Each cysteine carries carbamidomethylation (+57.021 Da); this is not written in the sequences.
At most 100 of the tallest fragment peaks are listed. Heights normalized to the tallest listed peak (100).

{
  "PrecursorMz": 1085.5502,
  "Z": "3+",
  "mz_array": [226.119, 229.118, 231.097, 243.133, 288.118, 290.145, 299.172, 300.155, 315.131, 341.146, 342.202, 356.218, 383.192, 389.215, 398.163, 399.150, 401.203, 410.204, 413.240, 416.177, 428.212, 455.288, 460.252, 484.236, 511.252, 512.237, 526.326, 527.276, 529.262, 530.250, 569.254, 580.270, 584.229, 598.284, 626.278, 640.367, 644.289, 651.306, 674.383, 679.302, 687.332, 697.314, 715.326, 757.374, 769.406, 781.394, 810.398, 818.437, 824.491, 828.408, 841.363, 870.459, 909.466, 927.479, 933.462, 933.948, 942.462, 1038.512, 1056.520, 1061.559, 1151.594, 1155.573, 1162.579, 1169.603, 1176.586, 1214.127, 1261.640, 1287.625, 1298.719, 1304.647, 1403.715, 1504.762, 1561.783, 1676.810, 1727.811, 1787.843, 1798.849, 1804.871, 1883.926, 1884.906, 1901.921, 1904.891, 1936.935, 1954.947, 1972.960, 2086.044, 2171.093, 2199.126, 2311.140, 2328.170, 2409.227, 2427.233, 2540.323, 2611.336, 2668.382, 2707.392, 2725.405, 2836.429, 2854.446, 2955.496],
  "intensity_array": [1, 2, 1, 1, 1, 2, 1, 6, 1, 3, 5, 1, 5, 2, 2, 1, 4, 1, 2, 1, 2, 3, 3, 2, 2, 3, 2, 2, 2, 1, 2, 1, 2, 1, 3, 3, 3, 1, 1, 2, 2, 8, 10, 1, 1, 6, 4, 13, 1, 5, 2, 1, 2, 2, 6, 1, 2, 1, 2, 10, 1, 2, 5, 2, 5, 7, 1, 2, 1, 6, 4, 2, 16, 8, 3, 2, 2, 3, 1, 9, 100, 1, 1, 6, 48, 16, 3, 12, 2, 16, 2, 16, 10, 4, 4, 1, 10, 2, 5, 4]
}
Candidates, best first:
- DALTEGGAIVELIAPQDGTVQDKDGSTLAVDR (firm)
Calculated monoisotopic mass: 3253.6314 Da; Precursor mass error: -0.8 ppm; Intensity explained: 89%; Backbone bonds with an ion: 26 of 31; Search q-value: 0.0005; Organism: Streptomyces rimosus; Order not fixed by the main ion series: D1-L3, G25-S26, T27-L28, D31-R32
Annotated peaks: 290.15 [y2 +DR] | 389.22 [y3 +V] | 460.25 [y4 +A] | 674.38 [y6 +TL] | 818.44 [y8 +GS] | 933.46 [y9 +D] | 1061.56 [y10 +K] | 1176.59 [y11 +D] | 1304.65 [y12 +Q] | 1403.72 [y13 +V] | 1504.76 [y14 +T] | 1561.78 [y15 +G] | 781.39 [y15(2+)] | 1676.81 [y16 +D] | 1804.87 [y17 +Q] | 1901.92 [y18 +P] | 1972.96 [y19 +A] | 2086.04 [y20 +I] | 2199.13 [y21 +L] | 2328.17 [y22 +E] | 2427.23 [y23 +V] | 1214.13 [y23(2+)] | 2540.32 [y24 +I] | 2668.38 [y26 +GA] | 2725.41 [y27 +G] | 2854.45 [y28 +E] | 2955.50 [y29 +T] | 300.16 [b3 +DAL] | 401.20 [b4 +T] | 530.25 [b5 +E] | 644.29 [b7 +GG] | 715.33 [b8 +A] | 828.41 [b9 +I] | 927.48 [b10 +V] | 1056.52 [b11 +E] | 1169.60 [b12 +L] | 1287.63 [y12-NH3] | 1787.84 [y17-NH3] | 1883.93 [y18-H2O] | 1884.91 [y18-NH3] | 942.46 [y18-H2O(2+)] | 1954.95 [y19-H2O] | 2311.14 [y22-NH3] | 1155.57 [y22-H2O(2+)] | 2409.23 [y23-H2O] | 2707.39 [y27-H2O] | 2836.43 [y28-H2O] | 383.19 [b4-H2O] | 512.24 [b5-H2O] | 569.25 [b6-H2O] | 626.28 [b7-H2O] | 697.31 [b8-H2O] | 810.40 [b9-H2O] | 909.47 [b10-H2O] | 1038.51 [b11-H2O] | 1151.59 [b12-H2O] | 687.33 [a8] | 226.12 [internal-PQ] | 229.12 [internal-VE] | 231.10 [internal-TE] | 243.13 [internal-EL] | 288.12 [internal-TEG] | 299.17 [internal-GGAI] | 315.13 [internal-EGGA] | 341.15 [internal-PQD] | 342.20 [internal-IVE] | 356.22 [internal-ELI] | 413.24 [internal-AIVE] | 416.18 [internal-DKDG] | 455.29 [internal-IVEL] | 598.28 [internal-PQDGTV]

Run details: Organism of origin: Streptomyces rimosus subsp. rimosus. Recorded for this sample: material: cells. Enzymatic digestion was performed using trypsin. The spectra were recorded on Q Exactive HF. Multiply charged fragments may be listed at their singly charged m/z, since the data were charge-deconvoluted.